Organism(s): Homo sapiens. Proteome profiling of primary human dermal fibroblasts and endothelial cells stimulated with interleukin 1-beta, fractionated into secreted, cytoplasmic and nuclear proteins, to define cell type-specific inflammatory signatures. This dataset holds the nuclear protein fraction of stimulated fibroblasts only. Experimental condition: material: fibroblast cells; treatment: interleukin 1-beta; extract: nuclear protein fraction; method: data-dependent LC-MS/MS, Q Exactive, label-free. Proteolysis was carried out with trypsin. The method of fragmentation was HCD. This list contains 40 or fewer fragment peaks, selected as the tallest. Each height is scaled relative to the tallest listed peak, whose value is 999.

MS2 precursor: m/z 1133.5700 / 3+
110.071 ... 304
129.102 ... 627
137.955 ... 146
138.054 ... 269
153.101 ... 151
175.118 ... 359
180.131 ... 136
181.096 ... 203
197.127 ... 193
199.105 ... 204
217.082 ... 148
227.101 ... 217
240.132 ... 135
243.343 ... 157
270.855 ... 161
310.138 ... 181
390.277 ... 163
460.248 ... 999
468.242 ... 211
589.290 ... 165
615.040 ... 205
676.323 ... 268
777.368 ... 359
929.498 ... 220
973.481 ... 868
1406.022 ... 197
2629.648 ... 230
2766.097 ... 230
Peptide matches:
1. SSVKTPETVVPTAPELQASASTDQPVTSEPTSR at M+1 55%
Fragment ions:
y1: 175.12
TP-H2O internal: 181.10
VP internal: 197.13
TP internal: 199.11
TD internal: 217.08
PE internal: 227.10
y4: 460.25
PELQ internal: 468.24
y5: 589.29
y6: 676.32
y7: 777.37
b9: 929.50
y9: 973.48